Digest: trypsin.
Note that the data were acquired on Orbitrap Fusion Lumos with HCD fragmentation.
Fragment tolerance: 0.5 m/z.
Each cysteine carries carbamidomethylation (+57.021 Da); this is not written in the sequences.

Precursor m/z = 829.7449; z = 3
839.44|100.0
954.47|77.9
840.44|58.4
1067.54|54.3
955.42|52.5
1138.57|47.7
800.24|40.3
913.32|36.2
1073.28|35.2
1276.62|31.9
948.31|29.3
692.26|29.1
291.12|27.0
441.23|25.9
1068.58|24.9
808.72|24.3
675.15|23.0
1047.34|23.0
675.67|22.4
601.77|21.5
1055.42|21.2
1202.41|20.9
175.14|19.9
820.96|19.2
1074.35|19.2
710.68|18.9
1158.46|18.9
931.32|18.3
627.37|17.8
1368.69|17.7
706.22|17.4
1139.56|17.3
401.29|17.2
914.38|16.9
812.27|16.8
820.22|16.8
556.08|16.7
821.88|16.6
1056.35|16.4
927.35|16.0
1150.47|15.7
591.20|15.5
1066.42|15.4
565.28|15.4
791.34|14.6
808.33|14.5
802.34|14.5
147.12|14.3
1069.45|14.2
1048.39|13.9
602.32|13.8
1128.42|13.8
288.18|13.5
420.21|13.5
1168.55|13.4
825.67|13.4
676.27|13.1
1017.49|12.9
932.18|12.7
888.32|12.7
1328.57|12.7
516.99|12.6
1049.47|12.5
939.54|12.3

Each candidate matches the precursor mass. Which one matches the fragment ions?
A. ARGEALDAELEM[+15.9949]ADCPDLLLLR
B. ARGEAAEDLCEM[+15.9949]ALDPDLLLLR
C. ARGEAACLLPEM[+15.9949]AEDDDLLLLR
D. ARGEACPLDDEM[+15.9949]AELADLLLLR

Candidate B. Totals of matched b and y ions: 9 for A, 18 for B, 7 for C and 6 for D.

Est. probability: 99%
Ions assigned:
175.14 y1
288.18 y2
401.29 y3
420.21 y7²⁺
556.08 b6
601.77 b11²⁺
627.37 y5
675.15 b12²⁺
710.68 b13²⁺
800.24 b8
839.44 y7
840.44 y7 iso1
913.32 b9
914.38 b9 iso1
931.32 b17²⁺
954.47 y8
955.42 y8 iso1
1055.42 b10-H2O
1067.54 y9
1068.58 y9 iso1
1073.28 b10
1074.35 b10 iso1
1138.57 y10
1139.56 y10 iso1
1202.41 b11